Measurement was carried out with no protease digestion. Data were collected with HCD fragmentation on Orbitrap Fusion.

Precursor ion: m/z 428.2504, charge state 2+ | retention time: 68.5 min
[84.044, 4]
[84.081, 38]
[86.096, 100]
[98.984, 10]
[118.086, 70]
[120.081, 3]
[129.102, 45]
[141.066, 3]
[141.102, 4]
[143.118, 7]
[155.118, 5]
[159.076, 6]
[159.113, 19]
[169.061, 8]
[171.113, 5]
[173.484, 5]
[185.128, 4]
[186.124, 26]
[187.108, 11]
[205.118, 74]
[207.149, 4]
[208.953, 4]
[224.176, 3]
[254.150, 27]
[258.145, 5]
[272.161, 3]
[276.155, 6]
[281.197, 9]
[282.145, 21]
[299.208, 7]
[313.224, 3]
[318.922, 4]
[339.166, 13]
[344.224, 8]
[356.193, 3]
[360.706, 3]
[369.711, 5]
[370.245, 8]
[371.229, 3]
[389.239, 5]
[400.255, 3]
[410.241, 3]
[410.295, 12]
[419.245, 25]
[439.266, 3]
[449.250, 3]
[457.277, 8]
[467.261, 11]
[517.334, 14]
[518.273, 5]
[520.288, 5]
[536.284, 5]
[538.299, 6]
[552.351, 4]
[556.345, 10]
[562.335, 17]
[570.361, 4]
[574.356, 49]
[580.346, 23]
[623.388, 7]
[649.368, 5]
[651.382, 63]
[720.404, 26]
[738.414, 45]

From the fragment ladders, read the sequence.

The uncharged mass of the precursor at m/z 428.2504 (2+) is 854.486 Da.

Series: y; read from: C-terminus; start: water plus a proton (19.018):
y1 118.086: +99.068 = V
y2 205.118: +87.032 = S
y3 276.155: +71.037 = A
y4 389.239: +113.084 = L/I
y5 517.334: +128.095 = K
y6 574.356: +57.022 = G
From the final y ion to the full peptide (MH+): 281.14 = residues not identified by this step

b series | from N-terminus | start H+ (1.007):
b ion 169.061: +168.054 = residues not identified by this step
b ion 282.145: +113.084 = L/I
b ion 339.166: +57.021 = G
b ion 467.261: +128.095 = K
b ion 580.346: +113.085 = L/I
b ion 651.382: +71.036 = A
b ion 738.414: +87.032 = S
(MH+ - H2O) less the final b ion: 99.07 = V

From these steps alone: (168.054 Da)LGKLASV. Mass does not tell L from I, so L stands for either.

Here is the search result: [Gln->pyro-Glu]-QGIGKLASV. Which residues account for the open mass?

[Gln->pyro-Glu]-QG accounts for the 168.054 gap (calc. 168.053).
The peptide's calculated mass is 854.486 Da.

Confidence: 99%
Matched peaks:
86.096	Imm-L/I
205.118	y2
118.086	y1
651.382	b7
574.356	y6
738.414	b8
84.081	Imm-K-NH3
254.150	a3
186.124	internal-GK
720.404	b8-H2O
419.245	prec-H2O^2+
580.346	b6
282.145	b3
562.335	b6-H2O
517.334	y5
339.166	b4
187.108	y2-H2O
467.261	b5
556.345	y6-H2O
344.224	y7^2+
370.245	internal-GKLA
169.061	b2
143.118	internal-GI-CO
299.208	internal-IGK
623.388	a7
159.076	internal-AS
276.155	y3
369.711	b8^2+
389.239	y4
171.113	internal-GI
258.145	y3-H2O
84.044	a1
552.351	a6
185.128	internal-LA
371.229	y4-H2O
400.255	internal-KLAS
313.224	internal-KLA
449.250	b5-H2O
439.266	a5
272.161	internal-LAS
141.066	a2
360.706	b8-H2O^2+